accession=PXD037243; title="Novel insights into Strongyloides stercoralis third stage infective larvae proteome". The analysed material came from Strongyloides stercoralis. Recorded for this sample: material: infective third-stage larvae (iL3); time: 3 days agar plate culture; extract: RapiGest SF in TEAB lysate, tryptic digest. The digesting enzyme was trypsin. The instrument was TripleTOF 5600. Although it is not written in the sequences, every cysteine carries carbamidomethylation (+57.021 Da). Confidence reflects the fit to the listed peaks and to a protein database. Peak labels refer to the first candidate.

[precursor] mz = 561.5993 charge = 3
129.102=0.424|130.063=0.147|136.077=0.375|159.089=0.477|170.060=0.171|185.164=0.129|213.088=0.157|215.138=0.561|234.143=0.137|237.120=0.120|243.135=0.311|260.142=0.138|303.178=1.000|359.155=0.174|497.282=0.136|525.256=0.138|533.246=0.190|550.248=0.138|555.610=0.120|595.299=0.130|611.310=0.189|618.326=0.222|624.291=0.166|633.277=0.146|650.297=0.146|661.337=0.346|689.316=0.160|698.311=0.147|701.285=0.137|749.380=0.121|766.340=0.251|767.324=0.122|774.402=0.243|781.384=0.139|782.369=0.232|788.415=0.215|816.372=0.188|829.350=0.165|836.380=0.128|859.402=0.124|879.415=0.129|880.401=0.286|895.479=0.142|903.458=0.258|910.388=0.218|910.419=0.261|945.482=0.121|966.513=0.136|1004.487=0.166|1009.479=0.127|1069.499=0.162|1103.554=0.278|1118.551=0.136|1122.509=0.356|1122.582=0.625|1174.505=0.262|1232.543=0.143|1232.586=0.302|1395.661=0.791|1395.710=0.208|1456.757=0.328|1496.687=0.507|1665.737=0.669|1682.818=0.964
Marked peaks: 303.178 y2 +QR | 661.337 y5 +KDD | 774.402 y6 +I | 903.458 y7 +E | 1004.487 y8 +T | 1118.551 y9 +N | 1232.586 y10 +N | 1395.661 y11 +Y | 1496.687 y12 +T | 689.316 y11-H2O^2+ | 624.291 b10-H2O^2+ | 260.142 a2 | 359.155 internal-KDD | 136.077 Y immonium | 159.089 W immonium
Sequences that fit:
1. WTYNNTEIKDDQR [99%]
Formula: C72H107N21O26
Mass error: +3.8 ppm
Backbone bonds with an ion: 9 of 12
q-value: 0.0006
Protein: Ig-like domain-containing protein (A0A0K0E5A6)
Protein's organism: Strongyloides stercoralis